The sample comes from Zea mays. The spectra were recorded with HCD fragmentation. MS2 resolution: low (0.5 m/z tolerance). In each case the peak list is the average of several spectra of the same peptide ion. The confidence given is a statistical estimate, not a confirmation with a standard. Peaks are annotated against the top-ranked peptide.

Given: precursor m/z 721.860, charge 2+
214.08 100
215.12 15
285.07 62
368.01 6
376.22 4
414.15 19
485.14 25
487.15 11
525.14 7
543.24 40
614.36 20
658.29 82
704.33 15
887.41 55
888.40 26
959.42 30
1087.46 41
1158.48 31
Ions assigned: 214.08 [b3]; 285.07 [b4]; 485.14 [b6]; 525.14 [y5-H2O]; 543.24 [y5]; 614.36 [y6]; 887.41 [y9]; 888.40 [y9 isotope]; 1087.46 [y11]; 1158.48 [y12]
Proposed sequence: AAAAAEASDAAAPVEK (prob. 0.90)
Theoretical neutral mass: 1441.7049 Da; Intensity explained: 69%; Order not fixed by the main ion series: S8-A10, A12-K16